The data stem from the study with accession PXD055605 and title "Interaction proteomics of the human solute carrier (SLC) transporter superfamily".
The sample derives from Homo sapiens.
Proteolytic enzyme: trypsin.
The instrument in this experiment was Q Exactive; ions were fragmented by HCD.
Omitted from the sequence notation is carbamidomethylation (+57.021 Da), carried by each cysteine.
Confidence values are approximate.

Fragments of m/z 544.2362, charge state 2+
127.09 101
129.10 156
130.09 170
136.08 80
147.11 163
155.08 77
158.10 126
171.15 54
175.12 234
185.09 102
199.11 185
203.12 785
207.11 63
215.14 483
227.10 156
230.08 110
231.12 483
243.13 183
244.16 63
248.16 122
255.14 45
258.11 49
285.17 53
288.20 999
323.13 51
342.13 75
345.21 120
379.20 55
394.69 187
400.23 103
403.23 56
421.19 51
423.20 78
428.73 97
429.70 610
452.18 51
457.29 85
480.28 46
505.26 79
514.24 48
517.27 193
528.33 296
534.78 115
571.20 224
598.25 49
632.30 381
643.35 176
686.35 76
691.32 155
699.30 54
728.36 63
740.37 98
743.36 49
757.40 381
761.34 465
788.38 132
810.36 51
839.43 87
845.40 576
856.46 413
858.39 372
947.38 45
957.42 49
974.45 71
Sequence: GGDPEDNDIR 99%
Elemental formula: C42H66N14O20 | Calculated monoisotopic mass: 1086.4578 Da | Error: +0.1 ppm | Explained intensity: 33% | Bonds covered: 7 of 9 | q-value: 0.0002 | From protein: Mannosyl-oligosaccharide 1,2-alpha-mannosidase IB (MAN1A2, O60476) | Organism: Homo sapiens | Neutral mass: 1086.458 Da
Assignments: 288.20 [y2] | 429.70 [y7^2+] | 761.34 [y6] | 632.30 [y5] | 858.39 [y7] | 175.12 [y1] | 571.20 [b6] | 517.27 [y4] | 230.08 [b3] | 342.13 [int(DPE)] | 403.23 [y3] | 421.19 [y7-NH3^2+]